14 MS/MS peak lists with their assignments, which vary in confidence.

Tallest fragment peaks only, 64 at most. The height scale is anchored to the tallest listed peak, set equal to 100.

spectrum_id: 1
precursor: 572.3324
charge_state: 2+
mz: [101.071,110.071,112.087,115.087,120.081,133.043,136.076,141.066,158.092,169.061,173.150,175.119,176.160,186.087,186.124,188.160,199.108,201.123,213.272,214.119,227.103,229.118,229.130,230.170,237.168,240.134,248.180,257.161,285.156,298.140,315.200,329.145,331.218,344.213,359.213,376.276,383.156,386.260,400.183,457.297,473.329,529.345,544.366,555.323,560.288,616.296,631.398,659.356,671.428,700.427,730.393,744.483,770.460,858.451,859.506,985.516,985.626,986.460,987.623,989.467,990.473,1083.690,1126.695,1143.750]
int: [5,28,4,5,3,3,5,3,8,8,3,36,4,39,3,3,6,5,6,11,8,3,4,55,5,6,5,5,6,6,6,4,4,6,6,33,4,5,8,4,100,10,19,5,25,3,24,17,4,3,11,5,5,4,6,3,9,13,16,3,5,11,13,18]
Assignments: 376.28 = y1 | 473.33 = y2 | 544.37 = y3 | 631.40 = y4 | 744.48 = y5 | 859.51 = y6 | 186.09 = b2 | 285.16 = b3 | 400.18 = b4 | 169.06 = b2-NH3 | 383.16 = b4-NH3 | 158.09 = a2 | 257.16 = a3 | 329.15 = int NVD | 230.17 = tag ion
Possible identities: {"ANVDISAPK(+229.16)": "99%"}
Modifications: a TMT 6/10/11-plex tag on K9 | Chemical formula: C47[13C]4H87N12[15N]O16 | Monoisotopic mass: 1142.6498 Da | Explained intensity: 46% | From protein: Neuroblast differentiation-associated protein AHNAK (AHNAK, Q09666) | Protein's organism: Homo sapiens | Order not fixed by the main ion series: A1-N2

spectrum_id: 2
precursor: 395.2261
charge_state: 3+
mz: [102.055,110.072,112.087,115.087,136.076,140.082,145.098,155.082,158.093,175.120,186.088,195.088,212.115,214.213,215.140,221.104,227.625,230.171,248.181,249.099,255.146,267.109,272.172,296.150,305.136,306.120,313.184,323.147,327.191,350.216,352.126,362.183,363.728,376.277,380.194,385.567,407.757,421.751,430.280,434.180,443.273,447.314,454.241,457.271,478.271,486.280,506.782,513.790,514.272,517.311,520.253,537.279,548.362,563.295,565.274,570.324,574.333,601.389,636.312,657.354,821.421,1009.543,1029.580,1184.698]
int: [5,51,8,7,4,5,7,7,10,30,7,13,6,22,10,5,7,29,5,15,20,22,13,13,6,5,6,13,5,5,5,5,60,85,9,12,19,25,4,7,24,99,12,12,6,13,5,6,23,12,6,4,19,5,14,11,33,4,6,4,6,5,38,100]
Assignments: 376.28 = y1 | 447.31 = y2 | 548.36 = y3 | 380.19 = b3 | 565.27 = b5 | 636.31 = b6 | 601.39 = y4-H2O | 362.18 = b3-H2O | 215.14 = a2 | 537.28 = a5 | 323.15 = int HGQ | 102.06 = E immonium | 110.07 = H immonium | 230.17 = tag ion
Possible identities: {"LEHGQATAK(+229.16)": "99%"}
Modifications: a TMT 6/10/11-plex tag on K9 | Chemical formula: C48[13C]4H87N14[15N]O16 | Monoisotopic mass: 1182.6560 Da | Explained intensity: 33% | From protein: Epiplakin (EPPK1, P58107) | Protein's organism: Homo sapiens | Order not fixed by the main ion series: L1-H3, G4-Q5

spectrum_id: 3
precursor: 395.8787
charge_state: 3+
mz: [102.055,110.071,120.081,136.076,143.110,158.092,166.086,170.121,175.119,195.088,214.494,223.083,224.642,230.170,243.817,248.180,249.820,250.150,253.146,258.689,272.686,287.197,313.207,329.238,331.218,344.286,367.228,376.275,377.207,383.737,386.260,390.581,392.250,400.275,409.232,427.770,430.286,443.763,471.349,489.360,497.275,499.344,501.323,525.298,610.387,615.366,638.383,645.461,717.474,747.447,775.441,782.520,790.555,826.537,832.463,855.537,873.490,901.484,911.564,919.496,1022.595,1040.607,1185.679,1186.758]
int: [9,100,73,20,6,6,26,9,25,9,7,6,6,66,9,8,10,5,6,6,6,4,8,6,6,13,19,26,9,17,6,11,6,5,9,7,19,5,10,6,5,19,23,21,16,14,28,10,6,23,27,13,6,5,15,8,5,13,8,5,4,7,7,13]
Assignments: 166.09 = y1 | 367.23 = b1 | 525.30 = b3 | 638.38 = b4 | 775.44 = b5 | 832.46 = b6 | 919.50 = b7 | 901.48 = b7-H2O | 610.39 = a4 | 747.45 = a5 | 110.07 = H immonium | 120.08 = F immonium | 230.17 = tag ion
Possible identities: {"(+229.16)-HTGIHGSTF": "99%"}
Modifications: a TMT 6/10/11-plex tag on the N-terminus | Chemical formula: C50[13C]4H81N14[15N]O15 | Monoisotopic mass: 1184.6141 Da | Explained intensity: 47% | From protein: Retinol dehydrogenase 13 (RDH13, Q8NBN7) | Protein's organism: Homo sapiens | Termini: one end was not made by the enzyme | Order not fixed by the main ion series: T2-G3

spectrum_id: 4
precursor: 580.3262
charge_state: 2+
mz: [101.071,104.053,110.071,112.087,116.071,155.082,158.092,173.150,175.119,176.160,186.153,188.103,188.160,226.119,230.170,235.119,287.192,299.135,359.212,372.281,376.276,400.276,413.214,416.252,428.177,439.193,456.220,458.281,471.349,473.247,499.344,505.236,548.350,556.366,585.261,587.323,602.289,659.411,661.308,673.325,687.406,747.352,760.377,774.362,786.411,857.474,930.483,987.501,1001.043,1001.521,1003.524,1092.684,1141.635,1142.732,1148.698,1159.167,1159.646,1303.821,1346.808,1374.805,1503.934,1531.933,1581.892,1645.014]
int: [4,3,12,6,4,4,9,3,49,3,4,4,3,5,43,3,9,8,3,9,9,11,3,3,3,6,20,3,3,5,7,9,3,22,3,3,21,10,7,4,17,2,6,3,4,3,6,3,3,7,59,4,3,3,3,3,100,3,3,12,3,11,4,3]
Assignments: 175.12 = y1 | 473.25 = y4 | 661.31 = y6 | 760.38 = y7 | 287.19 = b1 | 400.28 = b2 | 499.34 = b3 | 556.37 = b4 | 687.41 = b5 | 857.47 = b7 | 158.09 = y1-NH3 | 456.22 = y4-NH3 | 372.28 = a2 | 471.35 = a3 | 659.41 = a5 | 1159.65 = parent | 299.14 = int P(+15.99)GQ | 101.07 = Q immonium | 104.05 = M immonium | 112.09 = R-NH3 immonium | 230.17 = tag ion
Possible identities: {"(+229.16)-GIVGMP(+15.99)GQR": "75%"}

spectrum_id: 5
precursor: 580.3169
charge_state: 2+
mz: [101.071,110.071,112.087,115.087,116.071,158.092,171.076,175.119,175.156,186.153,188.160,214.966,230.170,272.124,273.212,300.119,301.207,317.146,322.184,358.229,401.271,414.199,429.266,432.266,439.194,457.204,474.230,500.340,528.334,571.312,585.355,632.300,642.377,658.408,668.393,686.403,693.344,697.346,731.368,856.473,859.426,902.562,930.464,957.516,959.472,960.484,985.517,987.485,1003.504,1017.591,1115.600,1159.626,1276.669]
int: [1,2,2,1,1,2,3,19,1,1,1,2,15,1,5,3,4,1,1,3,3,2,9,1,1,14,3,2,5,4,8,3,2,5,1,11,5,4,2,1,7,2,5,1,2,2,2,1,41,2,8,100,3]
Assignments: 175.12 = y1 | 474.23 = y4 | 632.30 = y6 | 731.37 = y7 | 859.43 = y9 | 301.21 = b1 | 358.23 = b2 | 429.27 = b3 | 528.33 = b4 | 585.36 = b5 | 686.40 = b6 | 856.47 = b8 | 985.52 = b9 | 158.09 = y1-NH3 | 457.20 = y4-NH3 | 668.39 = b6-H2O | 273.21 = a1 | 401.27 = a3 | 500.34 = a4 | 658.41 = a6 | 957.52 = a9 | 571.31 = parent-H2O(2+) | 1159.63 = parent | 272.12 = int GTP(+15.99) | 300.12 = int P(+15.99)GE | 112.09 = R-NH3 immonium | 230.17 = tag ion
Possible identities: {"(+229.16)-AGAVGTP(+15.99)GER": "75%"}

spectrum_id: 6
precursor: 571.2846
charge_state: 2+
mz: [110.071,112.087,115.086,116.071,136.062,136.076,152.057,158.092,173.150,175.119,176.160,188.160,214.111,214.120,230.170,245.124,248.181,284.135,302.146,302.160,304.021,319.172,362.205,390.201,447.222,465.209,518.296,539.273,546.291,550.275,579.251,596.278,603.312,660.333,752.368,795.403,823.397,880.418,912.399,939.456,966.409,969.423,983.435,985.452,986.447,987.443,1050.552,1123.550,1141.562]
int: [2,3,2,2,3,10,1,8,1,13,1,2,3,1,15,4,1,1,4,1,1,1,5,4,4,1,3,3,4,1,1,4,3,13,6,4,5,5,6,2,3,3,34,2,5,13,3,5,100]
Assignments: 175.12 = y1 | 319.17 = y3 | 596.28 = y6 | 752.37 = y8 | 390.20 = b1 | 447.22 = b2 | 546.29 = b3 | 603.31 = b4 | 660.33 = b5 | 823.40 = b6 | 880.42 = b7 | 158.09 = y1-NH3 | 245.12 = y2-NH3 | 302.15 = y3-NH3 | 465.21 = y4-NH3 | 579.25 = y6-NH3 | 362.21 = a1 | 518.30 = a3 | 795.40 = a6 | 1141.56 = parent | 214.12 = int GVG | 112.09 = R-NH3 immonium | 136.08 = Y immonium | 230.17 = tag ion
Possible identities: {"(+229.16)-C(+57.02)GVGGYGSR": "99%"}
Modifications: a TMT 6/10/11-plex tag on the N-terminus and carbamidomethylation on C1 | Chemical formula: C44[13C]4H77N14[15N]O15S | Monoisotopic mass: 1140.5549 Da | Explained intensity: 69% | From protein: Keratin, type II cytoskeletal 5 (KRT5, P13647) | Protein's organism: Homo sapiens | Termini: one end was not made by the enzyme | Order not fixed by the main ion series: none

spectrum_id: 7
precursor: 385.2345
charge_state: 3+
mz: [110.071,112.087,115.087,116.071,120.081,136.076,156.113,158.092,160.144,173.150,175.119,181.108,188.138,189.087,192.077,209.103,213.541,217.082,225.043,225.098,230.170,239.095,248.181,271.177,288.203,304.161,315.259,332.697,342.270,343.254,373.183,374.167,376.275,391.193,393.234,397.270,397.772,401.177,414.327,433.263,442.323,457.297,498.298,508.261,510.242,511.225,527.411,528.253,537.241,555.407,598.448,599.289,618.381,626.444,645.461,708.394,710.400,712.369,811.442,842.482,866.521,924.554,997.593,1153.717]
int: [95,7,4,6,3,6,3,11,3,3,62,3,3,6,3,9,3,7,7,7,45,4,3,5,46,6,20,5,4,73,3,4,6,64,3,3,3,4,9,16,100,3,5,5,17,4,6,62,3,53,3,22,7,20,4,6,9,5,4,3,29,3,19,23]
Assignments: 175.12 = y1 | 304.16 = y2 | 391.19 = y3 | 528.25 = y4 | 599.29 = y5 | 712.37 = y6 | 811.44 = y7 | 343.25 = b1 | 442.32 = b2 | 555.41 = b3 | 626.44 = b4 | 158.09 = y1-NH3 | 373.18 = y3-H2O | 374.17 = y3-NH3 | 510.24 = y4-H2O | 511.23 = y4-NH3 | 315.26 = a1 | 414.33 = a2 | 527.41 = a3 | 598.45 = a4 | 181.11 = int AH-CO | 189.09 = int SE-CO | 209.10 = int AH | 217.08 = int SE | 225.10 = int HS | 110.07 = H immonium | 112.09 = R-NH3 immonium | 230.17 = tag ion
Possible identities: {"(+229.16)-IVLAHSER": "99%"}
Modifications: a TMT 6/10/11-plex tag on the N-terminus | Chemical formula: C48[13C]4H89N14[15N]O14 | Monoisotopic mass: 1152.6818 Da | Explained intensity: 74% | From protein: NAD(P)H dehydrogenase [quinone] 1 (NQO1, P15559) | Protein's organism: Homo sapiens | Termini: one end was not made by the enzyme | Order not fixed by the main ion series: none

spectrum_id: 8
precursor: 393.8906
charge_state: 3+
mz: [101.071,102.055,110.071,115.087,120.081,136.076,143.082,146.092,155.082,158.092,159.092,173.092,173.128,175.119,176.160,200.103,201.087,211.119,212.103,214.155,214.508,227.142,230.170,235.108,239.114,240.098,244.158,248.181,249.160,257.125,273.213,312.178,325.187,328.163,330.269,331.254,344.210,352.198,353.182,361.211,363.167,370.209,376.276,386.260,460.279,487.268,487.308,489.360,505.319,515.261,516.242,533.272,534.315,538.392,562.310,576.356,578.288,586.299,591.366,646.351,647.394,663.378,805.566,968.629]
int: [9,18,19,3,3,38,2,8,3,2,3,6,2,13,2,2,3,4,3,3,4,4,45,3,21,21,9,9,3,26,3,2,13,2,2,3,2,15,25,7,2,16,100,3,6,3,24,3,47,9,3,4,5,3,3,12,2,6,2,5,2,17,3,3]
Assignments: 376.28 = y1 | 505.32 = y2 | 576.36 = y3 | 647.39 = y4 | 257.13 = b2 | 370.21 = b3 | 533.27 = b4 | 487.31 = y2-H2O | 244.16 = y2-H2O(2+) | 239.11 = b2-H2O | 240.10 = b2-NH3 | 352.20 = b3-H2O | 353.18 = b3-NH3 | 515.26 = b4-H2O | 516.24 = b4-NH3 | 586.30 = b5-H2O | 101.07 = a1 | 115.09 = int AA-CO | 143.08 = int AA | 173.09 = int AE-CO | 201.09 = int AE | 235.11 = int YA | 102.06 = E immonium | 136.08 = Y immonium | 230.17 = tag ion
Possible identities: {"QQIYAAEK(+229.16)": "99%"}
Modifications: a TMT 6/10/11-plex tag on K8 | Chemical formula: C50[13C]4H87N12[15N]O16 | Monoisotopic mass: 1178.6498 Da | Explained intensity: 72% | From protein: Desmoplakin (DSP, P15924) | Protein's organism: Homo sapiens | Order not fixed by the main ion series: none

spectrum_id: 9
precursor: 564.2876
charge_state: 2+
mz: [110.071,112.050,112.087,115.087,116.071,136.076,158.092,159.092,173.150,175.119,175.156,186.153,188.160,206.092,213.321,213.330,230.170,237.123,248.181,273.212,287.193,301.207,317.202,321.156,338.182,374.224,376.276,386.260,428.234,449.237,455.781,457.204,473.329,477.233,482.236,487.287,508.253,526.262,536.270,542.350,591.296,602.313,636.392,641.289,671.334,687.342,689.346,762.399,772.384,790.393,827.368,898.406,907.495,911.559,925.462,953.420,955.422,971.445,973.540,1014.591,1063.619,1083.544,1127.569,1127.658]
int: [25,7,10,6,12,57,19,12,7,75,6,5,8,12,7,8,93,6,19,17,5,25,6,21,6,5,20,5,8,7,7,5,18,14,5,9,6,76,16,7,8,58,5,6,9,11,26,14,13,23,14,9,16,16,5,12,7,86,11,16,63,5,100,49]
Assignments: 175.12 = y1 | 338.18 = y2 | 526.26 = y4 | 641.29 = y5 | 827.37 = y6 | 301.21 = b1 | 487.29 = b2 | 602.31 = b3 | 689.35 = b4 | 790.39 = b5 | 158.09 = y1-NH3 | 321.16 = y2-NH3 | 508.25 = y4-H2O | 671.33 = b4-H2O | 772.38 = b5-H2O | 273.21 = a1 | 762.40 = a5 | 1127.57 = parent | 112.09 = R-NH3 immonium | 136.08 = Y immonium | 159.09 = W immonium | 230.17 = tag ion
Possible identities: {"(+229.16)-AWDSTYR": "99%"}
Modifications: a TMT 6/10/11-plex tag on the N-terminus | Chemical formula: C48[13C]4H75N12[15N]O15 | Monoisotopic mass: 1126.5610 Da | Explained intensity: 55% | From protein: Cadherin-1 (CDH1, P12830) | Protein's organism: Homo sapiens | Termini: one end was not made by the enzyme | Order not fixed by the main ion series: none

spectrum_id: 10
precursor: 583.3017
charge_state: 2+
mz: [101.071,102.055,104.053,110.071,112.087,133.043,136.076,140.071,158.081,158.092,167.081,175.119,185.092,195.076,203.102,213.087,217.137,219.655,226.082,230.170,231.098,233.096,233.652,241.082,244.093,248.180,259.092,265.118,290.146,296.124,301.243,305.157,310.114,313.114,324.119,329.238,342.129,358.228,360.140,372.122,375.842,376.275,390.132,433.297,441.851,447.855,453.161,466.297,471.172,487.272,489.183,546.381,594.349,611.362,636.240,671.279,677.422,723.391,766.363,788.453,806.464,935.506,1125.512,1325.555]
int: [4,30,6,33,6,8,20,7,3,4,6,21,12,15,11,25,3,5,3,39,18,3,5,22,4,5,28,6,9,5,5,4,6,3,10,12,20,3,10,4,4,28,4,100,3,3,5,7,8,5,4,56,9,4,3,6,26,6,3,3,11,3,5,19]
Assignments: 376.28 = y1 | 433.30 = y2 | 546.38 = y3 | 677.42 = y4 | 806.46 = y5 | 935.51 = y6 | 231.10 = b2 | 360.14 = b3 | 489.18 = b4 | 788.45 = y5-H2O | 213.09 = b2-H2O | 342.13 = b3-H2O | 471.17 = b4-H2O | 102.06 = a1 | 203.10 = a2 | 241.08 = int EE-H2O | 259.09 = int EE | 372.12 = int EEM-H2O | 390.13 = int EEM | 104.05 = M immonium | 230.17 = tag ion
Possible identities: {"ETEEMLGK(+229.16)": "99%"}
Modifications: a TMT 6/10/11-plex tag on K8 | Chemical formula: C46[13C]4H85N10[15N]O18S | Monoisotopic mass: 1164.5899 Da | Explained intensity: 60% | From protein: Charged multivesicular body protein 4c (CHMP4C, Q96CF2) | Protein's organism: Homo sapiens | Order not fixed by the main ion series: E1-T2

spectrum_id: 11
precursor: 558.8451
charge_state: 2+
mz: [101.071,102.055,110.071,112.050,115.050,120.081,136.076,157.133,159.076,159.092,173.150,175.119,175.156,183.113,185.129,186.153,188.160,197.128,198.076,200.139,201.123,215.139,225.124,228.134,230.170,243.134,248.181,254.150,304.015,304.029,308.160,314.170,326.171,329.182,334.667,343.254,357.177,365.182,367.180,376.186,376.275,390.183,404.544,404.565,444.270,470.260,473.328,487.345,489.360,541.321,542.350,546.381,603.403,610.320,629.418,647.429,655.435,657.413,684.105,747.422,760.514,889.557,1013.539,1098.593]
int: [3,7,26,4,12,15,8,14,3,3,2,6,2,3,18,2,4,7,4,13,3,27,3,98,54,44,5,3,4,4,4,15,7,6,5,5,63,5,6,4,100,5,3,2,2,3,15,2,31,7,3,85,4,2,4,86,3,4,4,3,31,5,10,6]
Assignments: 376.28 = y1 | 489.36 = y2 | 546.38 = y3 | 647.43 = y4 | 760.51 = y5 | 889.56 = y6 | 228.13 = b2 | 357.18 = b3 | 470.26 = b4 | 629.42 = y4-H2O | 610.32 = b6-H2O | 200.14 = a2 | 329.18 = a3 | 159.08 = int TG | 197.13 = int LT-H2O | 215.14 = int LT | 225.12 = int EL-H2O | 243.13 = int EL | 102.06 = E immonium | 230.17 = tag ion
Possible identities: {"INELTGIK(+229.16)": "99%"}
Modifications: a TMT 6/10/11-plex tag on K8 | Chemical formula: C47[13C]4H90N11[15N]O15 | Monoisotopic mass: 1115.6753 Da | Explained intensity: 72% | From protein: 26S proteasome regulatory subunit 7 (PSMC2, P35998) | Protein's organism: Homo sapiens | Order not fixed by the main ion series: I1-N2

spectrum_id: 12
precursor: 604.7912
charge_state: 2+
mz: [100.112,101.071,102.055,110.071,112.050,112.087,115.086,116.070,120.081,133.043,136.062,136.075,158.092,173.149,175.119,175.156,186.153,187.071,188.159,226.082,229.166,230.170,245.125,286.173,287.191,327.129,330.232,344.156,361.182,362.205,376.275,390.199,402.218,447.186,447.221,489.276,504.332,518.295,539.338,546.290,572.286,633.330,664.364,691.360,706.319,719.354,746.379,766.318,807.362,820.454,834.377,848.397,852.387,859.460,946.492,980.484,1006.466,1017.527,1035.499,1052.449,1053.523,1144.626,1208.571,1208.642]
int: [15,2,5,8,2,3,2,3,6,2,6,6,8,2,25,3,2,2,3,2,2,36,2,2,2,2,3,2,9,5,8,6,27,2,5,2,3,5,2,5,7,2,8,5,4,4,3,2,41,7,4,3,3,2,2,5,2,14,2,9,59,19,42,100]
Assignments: 175.12 = y1 | 361.18 = y3 | 807.36 = y7 | 287.19 = b1 | 402.22 = b2 | 572.29 = b4 | 719.35 = b5 | 848.40 = b6 | 158.09 = y1-NH3 | 344.16 = y3-NH3 | 691.36 = a5 | 1208.57 = parent | 447.19 = int P(+15.99)GFE | 102.06 = E immonium | 112.09 = R-NH3 immonium | 120.08 = F immonium | 230.17 = tag ion
Possible identities: {"(+229.16)-GDP(+15.99)GFEGER": "75%"}

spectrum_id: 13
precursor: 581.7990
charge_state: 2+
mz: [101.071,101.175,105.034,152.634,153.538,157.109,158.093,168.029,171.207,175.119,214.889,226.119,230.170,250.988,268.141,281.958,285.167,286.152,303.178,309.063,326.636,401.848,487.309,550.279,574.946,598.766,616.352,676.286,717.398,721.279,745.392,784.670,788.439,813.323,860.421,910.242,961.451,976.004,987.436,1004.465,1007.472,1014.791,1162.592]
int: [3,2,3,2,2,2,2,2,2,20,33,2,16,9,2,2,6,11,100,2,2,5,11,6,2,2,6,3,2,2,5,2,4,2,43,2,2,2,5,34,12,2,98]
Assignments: 175.12 = y1 | 303.18 = y2 | 676.29 = y5 | 487.31 = b2 | 616.35 = b3 | 745.39 = b4 | 860.42 = b5 | 157.11 = y1-H2O | 158.09 = y1-NH3 | 285.17 = y2-H2O | 286.15 = y2-NH3 | 717.40 = a4 | 1162.59 = parent | 101.07 = Q immonium | 230.17 = tag ion
Possible identities: {"K(+229.16)EEEDQR": "65%", "(+229.16)-KEEEDQR": "5%"}

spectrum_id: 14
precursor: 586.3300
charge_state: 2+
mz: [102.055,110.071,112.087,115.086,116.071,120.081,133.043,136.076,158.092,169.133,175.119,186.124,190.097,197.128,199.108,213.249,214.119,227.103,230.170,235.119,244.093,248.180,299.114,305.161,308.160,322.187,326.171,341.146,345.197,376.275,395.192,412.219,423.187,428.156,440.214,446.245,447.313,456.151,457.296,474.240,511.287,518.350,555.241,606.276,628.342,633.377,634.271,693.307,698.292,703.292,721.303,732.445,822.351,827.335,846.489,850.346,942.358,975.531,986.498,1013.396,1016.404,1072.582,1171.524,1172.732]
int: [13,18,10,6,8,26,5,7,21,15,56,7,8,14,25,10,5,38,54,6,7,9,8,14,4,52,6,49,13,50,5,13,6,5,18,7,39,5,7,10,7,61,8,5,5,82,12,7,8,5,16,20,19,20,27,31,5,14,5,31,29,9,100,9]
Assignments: 376.28 = y1 | 447.31 = y2 | 518.35 = y3 | 633.38 = y4 | 732.45 = y5 | 846.49 = y6 | 975.53 = y7 | 1072.58 = y8 | 197.13 = b2 | 326.17 = b3 | 440.21 = b4 | 308.16 = b3-H2O | 423.19 = b4-NH3 | 169.13 = a2 | 412.22 = a4 | 341.15 = int PEN | 555.24 = int PENVD | 102.06 = E immonium | 230.17 = tag ion
Possible identities: {"VPENVDAAK(+229.16)": "99%"}
Modifications: a TMT 6/10/11-plex tag on K9 | Chemical formula: C48[13C]4H87N12[15N]O17 | Monoisotopic mass: 1170.6447 Da | Explained intensity: 42% | From protein: NBAS subunit of NRZ tethering complex (NBAS, A2RRP1) | Protein's organism: Homo sapiens | Order not fixed by the main ion series: none

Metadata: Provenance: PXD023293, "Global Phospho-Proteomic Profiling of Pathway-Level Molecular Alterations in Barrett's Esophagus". The sample comes from Homo sapiens. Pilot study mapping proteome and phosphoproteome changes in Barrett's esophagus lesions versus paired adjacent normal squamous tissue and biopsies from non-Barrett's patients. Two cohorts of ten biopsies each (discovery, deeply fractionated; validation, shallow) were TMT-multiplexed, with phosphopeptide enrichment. The digestion used trypsin. The measurements were made on Q Exactive HF-X. Fragment peaks have been charge-reduced to 1+ wherever their charge could be determined.